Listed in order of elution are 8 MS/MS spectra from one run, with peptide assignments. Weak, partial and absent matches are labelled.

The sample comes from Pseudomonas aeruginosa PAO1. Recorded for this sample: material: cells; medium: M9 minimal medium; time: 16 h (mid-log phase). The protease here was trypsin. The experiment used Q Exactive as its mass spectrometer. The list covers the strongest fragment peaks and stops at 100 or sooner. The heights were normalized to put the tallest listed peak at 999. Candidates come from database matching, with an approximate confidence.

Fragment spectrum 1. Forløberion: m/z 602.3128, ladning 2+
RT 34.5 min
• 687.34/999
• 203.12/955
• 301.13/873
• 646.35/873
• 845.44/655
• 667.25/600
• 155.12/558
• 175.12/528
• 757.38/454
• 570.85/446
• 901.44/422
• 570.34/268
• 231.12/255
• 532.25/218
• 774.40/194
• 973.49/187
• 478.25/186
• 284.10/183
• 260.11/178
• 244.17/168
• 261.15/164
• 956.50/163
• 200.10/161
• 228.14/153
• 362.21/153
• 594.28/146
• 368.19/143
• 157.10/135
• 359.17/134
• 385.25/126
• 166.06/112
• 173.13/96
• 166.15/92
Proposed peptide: VMQAQGGGLTNK (0.99)
Matched peaks:
- 261.15: y2+
- 362.21: y3+
- 646.35: y7+
- 774.40: y8+
- 845.44: y9+
- 231.12: b2+
- 359.17: b3+
- 757.38: y8-NH3+
- 956.50: y10-NH3+
- 478.25: y10-H2O++
- 203.12: a2+
- 228.14: int GGL

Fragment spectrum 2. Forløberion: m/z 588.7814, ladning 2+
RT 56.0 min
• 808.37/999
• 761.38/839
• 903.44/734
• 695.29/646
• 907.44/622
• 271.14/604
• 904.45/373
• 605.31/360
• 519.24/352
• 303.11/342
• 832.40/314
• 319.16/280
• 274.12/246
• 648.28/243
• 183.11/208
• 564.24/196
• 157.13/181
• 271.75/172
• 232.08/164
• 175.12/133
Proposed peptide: IC[Carbamidomethyl]AALEAEDGK (0.99)
Matched peaks:
- 319.16: y3+
- 519.24: y5+
- 648.28: y6+
- 832.40: y8+
- 903.44: y9+
- 274.12: b2+
- 303.11: int C[Carbamidomethyl]AA
Likely interfering peptide: AAQVLMAC[Carbamidomethyl]GEK/2 at m/z 589.29, with b3+ 271.14, y5+ 564.24, y7+ 808.37, y8+ 907.44

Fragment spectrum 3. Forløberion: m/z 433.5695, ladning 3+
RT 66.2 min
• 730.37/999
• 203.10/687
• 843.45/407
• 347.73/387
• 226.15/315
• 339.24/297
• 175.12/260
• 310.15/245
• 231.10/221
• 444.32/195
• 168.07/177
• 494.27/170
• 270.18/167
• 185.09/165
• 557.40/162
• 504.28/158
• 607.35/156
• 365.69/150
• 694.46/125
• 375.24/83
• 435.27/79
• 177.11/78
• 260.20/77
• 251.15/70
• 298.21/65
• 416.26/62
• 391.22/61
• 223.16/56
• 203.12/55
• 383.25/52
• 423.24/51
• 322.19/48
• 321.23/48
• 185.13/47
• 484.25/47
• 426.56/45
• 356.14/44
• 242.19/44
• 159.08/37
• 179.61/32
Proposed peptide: TEPKLPEEVTR (0.99)
Matched peaks:
- 175.12: y1+
- 375.24: y3+
- 504.28: y4+
- 730.37: y6+
- 365.69: y6++
- 843.45: y7+
- 231.10: b2+
- 203.10: a2+
- 226.15: int PK
- 242.19: int KL
- 339.24: int PKL
- 356.14: int PEE
Likely interfering peptide: TAHIALLK/2 at m/z 433.78, with y2+ 260.20, b3+ 310.15, b4+ 423.24, y4+ 444.32, b5+ 494.27, y5+ 557.40, y6+ 694.46

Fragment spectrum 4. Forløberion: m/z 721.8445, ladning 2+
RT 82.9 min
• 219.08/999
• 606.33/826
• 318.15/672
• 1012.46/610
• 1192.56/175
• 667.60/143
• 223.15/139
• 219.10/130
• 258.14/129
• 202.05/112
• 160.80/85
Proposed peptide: AM[Oxidation]VIGTTGFSADEK (0.60)
Matched peaks:
- 1012.46: y10+
- 219.08: b2+
- 318.15: b3+
- 258.14: y2-H2O+

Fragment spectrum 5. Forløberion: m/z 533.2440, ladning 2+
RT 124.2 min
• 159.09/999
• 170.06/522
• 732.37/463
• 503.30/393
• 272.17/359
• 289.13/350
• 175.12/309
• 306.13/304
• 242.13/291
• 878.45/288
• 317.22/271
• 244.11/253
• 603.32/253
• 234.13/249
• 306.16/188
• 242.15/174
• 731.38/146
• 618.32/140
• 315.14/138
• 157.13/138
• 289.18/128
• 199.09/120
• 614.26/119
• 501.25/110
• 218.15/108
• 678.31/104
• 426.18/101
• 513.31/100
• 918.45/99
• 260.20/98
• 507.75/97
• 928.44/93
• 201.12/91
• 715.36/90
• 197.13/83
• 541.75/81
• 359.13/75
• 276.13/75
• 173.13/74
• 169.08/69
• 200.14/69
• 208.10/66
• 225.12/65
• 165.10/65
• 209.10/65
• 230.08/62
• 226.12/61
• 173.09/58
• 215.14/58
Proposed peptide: M[Oxidation]WNDWGLK (0.99)
Matched peaks:
- 260.20: y2+
- 317.22: y3+
- 503.30: y4+
- 618.32: y5+
- 732.37: y6+
- 918.45: y7+
- 306.13: a2+
- 501.25: prec-CH4SO++
- 359.13: int DWG
- 159.09: W immonium

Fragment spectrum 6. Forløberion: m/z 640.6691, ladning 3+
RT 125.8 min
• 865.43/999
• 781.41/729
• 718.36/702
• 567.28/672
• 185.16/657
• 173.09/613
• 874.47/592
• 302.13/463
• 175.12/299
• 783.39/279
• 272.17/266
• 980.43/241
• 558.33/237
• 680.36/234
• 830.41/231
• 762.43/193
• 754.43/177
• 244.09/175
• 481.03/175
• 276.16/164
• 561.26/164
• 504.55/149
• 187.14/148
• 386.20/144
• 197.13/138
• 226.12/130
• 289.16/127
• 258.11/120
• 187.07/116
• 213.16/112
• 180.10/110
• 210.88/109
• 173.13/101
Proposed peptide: LVGEEPGTLGSVTLYQEK (0.90)
Matched peaks:
- 276.16: y2+
- 567.28: y4+
- 680.36: y5+
- 781.41: y6+
- 213.16: b2+
- 783.39: b8+
- 386.20: y3-H2O+
- 185.16: a2+

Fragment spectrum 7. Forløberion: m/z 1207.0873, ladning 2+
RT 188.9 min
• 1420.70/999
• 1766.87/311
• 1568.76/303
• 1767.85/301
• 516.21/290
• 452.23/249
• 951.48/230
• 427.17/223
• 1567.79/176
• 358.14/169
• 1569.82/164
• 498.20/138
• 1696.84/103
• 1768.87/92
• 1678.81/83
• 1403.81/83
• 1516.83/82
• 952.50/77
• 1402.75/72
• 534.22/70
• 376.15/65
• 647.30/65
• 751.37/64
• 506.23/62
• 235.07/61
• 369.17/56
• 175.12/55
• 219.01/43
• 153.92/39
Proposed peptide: EVM[Oxidation]SAIAQFPGTVDSILADYNR (0.90)
Matched peaks:
- 175.12: y1+
- 452.23: y3+
- 751.37: y6+
- 951.48: y8+
- 1420.70: y13+
- 1567.79: y14+
- 1766.87: y16+
- 376.15: b3+
- 534.22: b5+
- 647.30: b6+
- 1678.81: y15-NH3+
- 358.14: b3-H2O+
- 516.21: b5-H2O+
- 235.07: int M[Oxidation]S

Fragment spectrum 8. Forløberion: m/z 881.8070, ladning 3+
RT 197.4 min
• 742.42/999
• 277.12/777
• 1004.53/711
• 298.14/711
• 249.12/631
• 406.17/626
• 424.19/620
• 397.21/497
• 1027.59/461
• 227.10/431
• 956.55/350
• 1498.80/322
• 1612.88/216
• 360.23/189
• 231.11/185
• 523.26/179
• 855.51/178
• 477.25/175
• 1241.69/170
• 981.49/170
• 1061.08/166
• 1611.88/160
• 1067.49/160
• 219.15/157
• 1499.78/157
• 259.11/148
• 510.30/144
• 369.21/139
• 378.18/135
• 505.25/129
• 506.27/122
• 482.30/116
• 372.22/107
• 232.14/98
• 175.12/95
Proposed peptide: EFFVLPEAVIEENVATLPGLDGRK (0.90)
Matched peaks:
- 360.23: y3+
- 742.42: y7+
- 855.51: y8+
- 956.55: y9+
- 1027.59: y10+
- 1498.80: y14+
- 1611.88: y15+
- 1004.53: y19++
- 1061.08: y20++
- 277.12: b2+
- 424.19: b3+
- 523.26: b4+
- 259.11: b2-H2O+
- 406.17: b3-H2O+
- 505.25: b4-H2O+
- 249.12: a2+
- 227.10: int PE
- 298.14: int PEA
- 369.21: int TLPG
- 397.21: int PEAV
- 510.30: int PEAVI
- 1612.88: y15+ 13C